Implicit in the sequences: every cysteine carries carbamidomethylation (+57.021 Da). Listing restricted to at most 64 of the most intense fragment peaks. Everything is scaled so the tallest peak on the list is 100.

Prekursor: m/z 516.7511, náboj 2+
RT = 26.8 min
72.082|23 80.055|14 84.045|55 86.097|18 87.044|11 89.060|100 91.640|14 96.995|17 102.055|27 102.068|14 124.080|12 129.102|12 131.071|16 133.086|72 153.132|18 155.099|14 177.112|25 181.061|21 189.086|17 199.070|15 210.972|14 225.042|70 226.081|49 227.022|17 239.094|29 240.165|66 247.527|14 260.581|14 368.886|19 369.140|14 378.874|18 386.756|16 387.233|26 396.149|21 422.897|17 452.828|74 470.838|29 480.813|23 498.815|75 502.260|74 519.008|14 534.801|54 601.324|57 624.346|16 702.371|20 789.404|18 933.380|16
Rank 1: ENSTVDFSK[Label:13C(6)]
Confidence: firm, 99%
PTMs: a heavy SILAC label on K9
Chemical formula: C37[13C]6H67N11O18
Cleavages seen: 7 of 8
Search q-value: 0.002
Precursor neutral mass: 1031.488 Da
Order not fixed by the main ion series: E1-N2
Marked peaks:
72.082|23 [immonium V] 80.055|14 [none] 84.045|55 [immonium E-H2O] 86.097|18 [none] 87.044|11 [none] 89.060|100 [none] 91.640|14 [none] 96.995|17 [none] 102.055|27 [a1] 102.068|14 [none] 124.080|12 [none] 129.102|12 [none] 131.071|16 [none] 133.086|72 [none] 153.132|18 [y1] 155.099|14 [none] 177.112|25 [none] 181.061|21 [none] 189.086|17 [none] 199.070|15 [none] 210.972|14 [none] 225.042|70 [none] 226.081|49 [b2-H2O] 227.022|17 [none] 239.094|29 [none] 240.165|66 [y2] 247.527|14 [none] 260.581|14 [none] 368.886|19 [none] 369.140|14 [none] 378.874|18 [none] 386.756|16 [none] 387.233|26 [y3] 396.149|21 [none] 422.897|17 [none] 452.828|74 [none] 470.838|29 [none] 480.813|23 [none] 498.815|75 [none] 502.260|74 [y4] 519.008|14 [none] 534.801|54 [none] 601.324|57 [y5] 624.346|16 [none] 702.371|20 [y6] 789.404|18 [y7] 933.380|16 [none]

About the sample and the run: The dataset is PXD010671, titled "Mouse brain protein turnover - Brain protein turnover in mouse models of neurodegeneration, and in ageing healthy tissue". Species of origin: Mus musculus. Proteins were proteolysed with trypsin. The fragmentation method was HCD, and the measurements were made on Q Exactive.